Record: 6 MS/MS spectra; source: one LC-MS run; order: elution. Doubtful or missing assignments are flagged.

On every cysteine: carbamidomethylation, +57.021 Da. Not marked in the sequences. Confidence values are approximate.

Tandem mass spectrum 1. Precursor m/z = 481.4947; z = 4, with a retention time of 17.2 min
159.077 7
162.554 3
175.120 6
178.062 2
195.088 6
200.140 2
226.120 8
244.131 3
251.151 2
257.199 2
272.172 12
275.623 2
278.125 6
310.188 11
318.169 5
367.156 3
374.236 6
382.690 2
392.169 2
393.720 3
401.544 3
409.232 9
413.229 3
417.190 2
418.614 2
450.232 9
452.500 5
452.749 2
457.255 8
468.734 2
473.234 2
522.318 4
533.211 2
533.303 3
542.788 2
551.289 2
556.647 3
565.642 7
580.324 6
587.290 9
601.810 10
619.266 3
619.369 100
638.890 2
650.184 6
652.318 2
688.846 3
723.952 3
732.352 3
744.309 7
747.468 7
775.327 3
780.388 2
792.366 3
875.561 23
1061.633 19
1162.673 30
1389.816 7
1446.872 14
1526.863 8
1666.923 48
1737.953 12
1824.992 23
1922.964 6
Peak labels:
175.120 → y1
272.172 → y2
409.232 → y3
522.318 → y4
619.369 → y5
310.188 → y5++
747.468 → y6
374.236 → y6++
875.561 → y7
1061.633 → y9
1162.673 → y10
1526.863 → y13
533.303 → y14+++
159.077 → b2
1666.923 → y15-H3PO4
1737.953 → y16-H3PO4
275.623 → b6-H3PO4++
382.690 → b8-H3PO4++
1922.964 → p
244.131 → internal-DK
251.151 → internal-IH
257.199 → internal-KK
First choice: SAS(ph)AHNLTADKKPIHPR (fairly high); alternatively S(ph)ASAHNLTADKKPIHPR (very low)
Mass error: -1.4 ppm; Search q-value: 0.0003

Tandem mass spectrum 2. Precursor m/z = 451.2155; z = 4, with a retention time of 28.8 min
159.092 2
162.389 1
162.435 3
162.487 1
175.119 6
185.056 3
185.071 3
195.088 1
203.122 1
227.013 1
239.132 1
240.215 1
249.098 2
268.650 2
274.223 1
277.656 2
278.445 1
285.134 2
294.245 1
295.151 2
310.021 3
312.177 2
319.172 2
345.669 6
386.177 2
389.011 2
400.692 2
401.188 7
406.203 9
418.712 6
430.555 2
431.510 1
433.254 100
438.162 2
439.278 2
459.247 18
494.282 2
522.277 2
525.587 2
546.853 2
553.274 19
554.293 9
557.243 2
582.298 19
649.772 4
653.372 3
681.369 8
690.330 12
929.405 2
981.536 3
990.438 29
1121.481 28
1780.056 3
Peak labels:
175.119 → y1
319.172 → y3
406.203 → y4
553.274 → y5
690.330 → y6
345.669 → y6++
990.438 → y9
1121.481 → y10
386.177 → b4
582.298 → b6
681.369 → b7
400.692 → y7-H2O++
401.188 → y7-NH3++
653.372 → a7
285.134 → internal-HF
First choice: DGGRPVVMGDQHFSSGR (high)
Mass error: +0.2 ppm; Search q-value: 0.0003; Protein match: SAFB-like transcription modulator isoform X2 (sltm, A0A6P6PQQ9); Protein positions: 891-907

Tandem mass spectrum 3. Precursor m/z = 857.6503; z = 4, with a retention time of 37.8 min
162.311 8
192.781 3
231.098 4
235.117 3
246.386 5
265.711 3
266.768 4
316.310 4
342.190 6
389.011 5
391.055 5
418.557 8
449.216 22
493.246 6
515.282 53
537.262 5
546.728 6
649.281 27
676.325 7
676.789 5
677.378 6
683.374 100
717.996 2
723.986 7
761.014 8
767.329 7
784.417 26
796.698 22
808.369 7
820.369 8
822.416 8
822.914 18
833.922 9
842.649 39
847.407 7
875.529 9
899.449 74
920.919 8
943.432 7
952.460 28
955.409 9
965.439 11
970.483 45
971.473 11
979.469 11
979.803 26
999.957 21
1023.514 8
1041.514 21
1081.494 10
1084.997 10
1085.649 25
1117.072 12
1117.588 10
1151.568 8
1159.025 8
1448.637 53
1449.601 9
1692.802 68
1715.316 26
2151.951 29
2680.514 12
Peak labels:
515.282 → y5
683.374 → y7
342.190 → y7++
784.417 → y8
899.449 → y9
970.483 → y10
1041.514 → y11
1448.637 → b13
920.919 → b17++
999.957 → b19++
1023.514 → y11-H2O
1151.568 → y24-H2O++
1084.997 → b21-H2O++
231.098 → internal-TE
First choice: TPAES(ph)PKTESKPDPPPTSASTEAAADTPAPAAEK (low); alternatively T(ph)PAESPKTESKPDPPPTSASTEAAADTPAPAAEK (very low); alternatively TPAESPKTES(ph)KPDPPPTSASTEAAADTPAPAAEK (very low)
Protein match: Synaptic vesicle membrane protein VAT-1 homolog (LOC113044145, A0A6P6JIR9); Protein positions: 28-61

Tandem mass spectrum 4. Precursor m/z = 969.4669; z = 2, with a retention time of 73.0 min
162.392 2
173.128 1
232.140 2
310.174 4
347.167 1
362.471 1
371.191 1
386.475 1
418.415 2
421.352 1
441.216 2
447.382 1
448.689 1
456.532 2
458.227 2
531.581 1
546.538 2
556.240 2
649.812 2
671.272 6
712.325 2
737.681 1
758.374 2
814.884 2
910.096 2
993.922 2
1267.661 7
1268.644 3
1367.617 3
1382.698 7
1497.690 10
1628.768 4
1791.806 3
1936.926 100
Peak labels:
310.174 → y2
441.216 → y3
556.240 → y4
671.272 → y5
1367.617 → y11
458.227 → b4
1267.661 → b11
1382.698 → b12
1497.690 → b13
1628.768 → b14
814.884 → b14++
1791.806 → b15
173.128 → a2
371.191 → internal-LQE
First choice: SLQELSQRPLDDDMYK (fairly high)
Mass error: -0.4 ppm; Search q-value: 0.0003

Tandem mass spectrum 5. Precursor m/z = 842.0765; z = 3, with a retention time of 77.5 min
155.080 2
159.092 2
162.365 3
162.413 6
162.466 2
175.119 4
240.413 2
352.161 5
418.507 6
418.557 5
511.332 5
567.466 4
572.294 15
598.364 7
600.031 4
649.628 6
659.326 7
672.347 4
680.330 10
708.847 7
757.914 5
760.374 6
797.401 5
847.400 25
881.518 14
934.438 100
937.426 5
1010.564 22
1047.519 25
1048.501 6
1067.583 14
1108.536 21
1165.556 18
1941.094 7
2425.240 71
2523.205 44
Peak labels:
175.119 → y1
572.294 → y4
659.326 → y5
760.374 → y6
847.400 → y7
934.438 → y8
1047.519 → y9
680.330 → y12++
708.847 → y13++
511.332 → b4
598.364 → b5
1108.536 → b9
1165.556 → b10
881.518 → b8-H3PO4
1010.564 → b9-H3PO4
1067.583 → b10-H3PO4
155.080 → internal-GP
First choice: RLQLSTS(ph)LEGPSQISSTSPYHR (low); alternatively RLQLST(ph)SLEGPSQISSTSPYHR (very low)
Protein match: Calcium/calmodulin-dependent protein kinase type 1-like (LOC113096995, A0A6P6PAQ0); Protein positions: 319-340

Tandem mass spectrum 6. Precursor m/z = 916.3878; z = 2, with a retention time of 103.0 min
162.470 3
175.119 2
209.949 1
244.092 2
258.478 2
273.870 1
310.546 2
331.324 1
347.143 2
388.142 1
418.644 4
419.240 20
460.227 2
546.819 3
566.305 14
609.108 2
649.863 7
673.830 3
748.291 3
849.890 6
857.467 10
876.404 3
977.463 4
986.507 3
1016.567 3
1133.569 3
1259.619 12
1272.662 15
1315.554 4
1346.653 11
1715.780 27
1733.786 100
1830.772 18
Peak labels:
175.119 → y1
419.240 → y3
566.305 → y4
857.467 → y6
986.507 → y7
1133.569 → y8
388.142 → b4
1259.619 → y10-H3PO4
1346.653 → y11-H3PO4
673.830 → y11-H3PO4++
748.291 → b8-H3PO4
1315.554 → b12-H3PO4
First choice: GSNESGS(ph)FEYKFPFR (medium); alternatively GSNES(ph)GSFEYKFPFR (very low)

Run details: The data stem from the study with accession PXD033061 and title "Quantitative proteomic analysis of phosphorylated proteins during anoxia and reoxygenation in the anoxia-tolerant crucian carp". The biological source of the sample is Carassius carassius. The study asks how protein phosphorylation in the brain and liver of the anoxia-tolerant crucian carp changes during anoxia and reoxygenation. Fish were kept 5 days in normoxia, 5 days in anoxia, or 5 days in anoxia followed by 1 day of reoxygenation, and phosphopeptides were quantified label-free. This deposit holds only brain runs. The sample: material: brain; extract: phosphopeptides (TiO2 enrichment). For digestion, trypsin was used. Data were collected on Q Exactive.